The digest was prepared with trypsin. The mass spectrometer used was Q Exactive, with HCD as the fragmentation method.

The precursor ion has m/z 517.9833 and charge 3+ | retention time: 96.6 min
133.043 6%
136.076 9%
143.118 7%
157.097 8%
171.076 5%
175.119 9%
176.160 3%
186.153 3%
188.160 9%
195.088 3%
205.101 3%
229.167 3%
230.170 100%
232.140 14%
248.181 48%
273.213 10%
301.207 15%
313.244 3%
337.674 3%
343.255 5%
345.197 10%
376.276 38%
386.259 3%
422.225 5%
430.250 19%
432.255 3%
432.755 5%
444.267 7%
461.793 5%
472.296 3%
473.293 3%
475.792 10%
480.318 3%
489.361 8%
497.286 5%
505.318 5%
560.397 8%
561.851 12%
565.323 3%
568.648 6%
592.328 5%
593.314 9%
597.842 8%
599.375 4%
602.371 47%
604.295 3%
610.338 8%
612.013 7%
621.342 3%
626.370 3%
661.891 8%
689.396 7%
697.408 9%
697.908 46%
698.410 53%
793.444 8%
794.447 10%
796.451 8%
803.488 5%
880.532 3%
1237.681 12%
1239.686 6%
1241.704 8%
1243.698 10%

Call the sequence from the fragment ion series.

The precursor appears at m/z 517.9833 with charge 3+; its neutral mass is 1550.928 Da.

y ions: C-terminus first, starting mass water plus a proton (19.018):
y1 376.276: +357.258 = K(+229.16)
y2 505.318: +129.042 = E
y3 602.371: +97.053 = P
Step from the final y ion to the whole peptide (MH+): 949.56 = an open gap

b ions: N-terminus first, starting mass one proton (1.007):
b1 301.207: +300.200 = A with the terminal +229.16
b2 430.250: +129.043 = E
b3 593.314: +163.064 = Y

From b 593.314, y 602.371 and the neutral mass: 357.26 = K(+229.16)

Match: (tmt)-AEYK(tmt)PEK(tmt), calculated mass 1550.928 Da.

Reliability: confident
Peak assignments:
136.076 Imm-Y
230.170 tag ion
273.213 a1
301.207 b1
376.276 y1
430.250 b2
475.792 b4^2
480.318 y4^2
505.318 y2
561.851 y5^2
565.323 a3
593.314 b3
602.371 y3
626.370 y6^2